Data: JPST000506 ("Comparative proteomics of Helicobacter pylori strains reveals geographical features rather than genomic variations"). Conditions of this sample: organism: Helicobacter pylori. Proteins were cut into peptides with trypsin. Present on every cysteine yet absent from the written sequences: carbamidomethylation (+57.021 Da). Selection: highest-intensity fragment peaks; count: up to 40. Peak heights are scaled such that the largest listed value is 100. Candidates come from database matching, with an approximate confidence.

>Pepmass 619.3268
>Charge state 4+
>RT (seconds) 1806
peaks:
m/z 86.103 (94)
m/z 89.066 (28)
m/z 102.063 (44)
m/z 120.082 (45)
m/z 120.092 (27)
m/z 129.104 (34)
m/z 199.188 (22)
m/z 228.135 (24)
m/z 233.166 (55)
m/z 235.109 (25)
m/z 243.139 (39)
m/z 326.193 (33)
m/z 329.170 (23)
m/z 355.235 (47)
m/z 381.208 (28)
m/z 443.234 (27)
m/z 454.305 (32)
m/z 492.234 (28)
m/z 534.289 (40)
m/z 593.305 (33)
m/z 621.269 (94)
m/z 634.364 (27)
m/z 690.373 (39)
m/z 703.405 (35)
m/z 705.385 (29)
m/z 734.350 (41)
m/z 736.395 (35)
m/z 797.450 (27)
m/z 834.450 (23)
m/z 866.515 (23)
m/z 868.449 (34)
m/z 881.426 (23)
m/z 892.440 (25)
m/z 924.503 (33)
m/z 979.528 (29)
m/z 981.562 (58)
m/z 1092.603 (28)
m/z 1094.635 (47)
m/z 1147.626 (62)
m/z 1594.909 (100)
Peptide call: ILQVIKEDAHLLYGFLEESEK
Certainty: 0.90
Modifications: none
Formula: C114H180N26O35
Theoretical neutral mass: 2473.3104 Da
Intensity explained: 26%
Bond coverage: 7 of 20
From protein: Holliday junction branch migration complex subunit RuvA (ruvA, Q9ZKW9)
Measured neutral mass: 2473.278 Da
Stretches of unproven order: I1-Q3, I5-H10, L11-G14, E18-K21
Identified fragments: 621.269 (y5+) | 1147.626 (b10+) | 355.235 (b3+) | 120.082 (F immonium) | 734.350 (y6+) | 454.305 (b4+) | 492.234 (y4+) | 797.450 (b14++) | 881.426 (y7+)